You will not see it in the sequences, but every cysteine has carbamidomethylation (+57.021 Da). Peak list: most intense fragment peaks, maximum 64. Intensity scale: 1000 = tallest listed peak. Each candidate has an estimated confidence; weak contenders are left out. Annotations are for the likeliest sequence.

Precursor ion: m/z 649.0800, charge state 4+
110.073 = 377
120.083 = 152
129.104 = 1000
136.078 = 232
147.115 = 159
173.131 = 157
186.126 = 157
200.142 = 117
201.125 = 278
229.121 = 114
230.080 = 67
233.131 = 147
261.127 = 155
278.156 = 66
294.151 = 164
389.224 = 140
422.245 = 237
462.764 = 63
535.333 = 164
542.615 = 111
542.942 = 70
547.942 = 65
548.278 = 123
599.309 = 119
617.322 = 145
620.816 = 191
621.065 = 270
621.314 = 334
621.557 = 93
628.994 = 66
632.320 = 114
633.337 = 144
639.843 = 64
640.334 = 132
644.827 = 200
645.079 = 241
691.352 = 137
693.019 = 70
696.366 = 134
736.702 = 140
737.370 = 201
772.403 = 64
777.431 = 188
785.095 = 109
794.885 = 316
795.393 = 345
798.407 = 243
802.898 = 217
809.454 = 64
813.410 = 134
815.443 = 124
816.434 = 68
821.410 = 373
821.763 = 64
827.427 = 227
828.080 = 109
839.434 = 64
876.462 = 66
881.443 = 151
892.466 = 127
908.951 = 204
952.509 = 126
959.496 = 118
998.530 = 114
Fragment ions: 110.073: immonium H, 120.083: immonium F, 136.078: immonium Y, 173.131: a2, 186.126: int. GK, 201.125: b2, 229.121: int. DL, 230.080: int. ND, 233.131: int. PY-CO, 261.127: int. PY, 294.151: y2, 389.224: y6 2+, 422.245: y3, 535.333: y4, 547.942: y13 3+, 548.278: y13 3+ isotope, 620.816: y21 4+, 621.065: y21 4+ isotope, 621.314: y21 4+ 2nd isotope, 644.827: parent-NH3 4+, 645.079: parent-NH3 4+ isotope, 691.352: y11 2+, 693.019: y17 3+, 736.702: y18 3+, 737.370: b13 2+, 777.431: y6, 794.885: b14 2+, 795.393: b14 2+ isotope, 798.407: y20 3+, 815.443: b8, 821.410: y13 2+, 827.427: y21 3+, 881.443: y14-NH3 2+, 892.466: y7, 908.951: b16 2+, 952.509: b9
Leading candidate: ISGKMALNHPYFNDLDNQIKKM[Oxidation]
Estimated confidence: 0.90
Molecular formula: C114H181N31O34S2
Mass error: +3.1 ppm
Intensity explained: 65%
Bonds covered: 14 of 21
Protein match: Cyclin-dependent kinase 1 (CDK1, P06493)
Position in protein: 276-297
Taxon: Homo sapiens
Order taken from the database: G3-K4, A6-N8, P10-Y11, F12-N13, N17-Q18, K21-M22

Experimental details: This sample is of Homo sapiens origin. Fragmentation mode: HCD.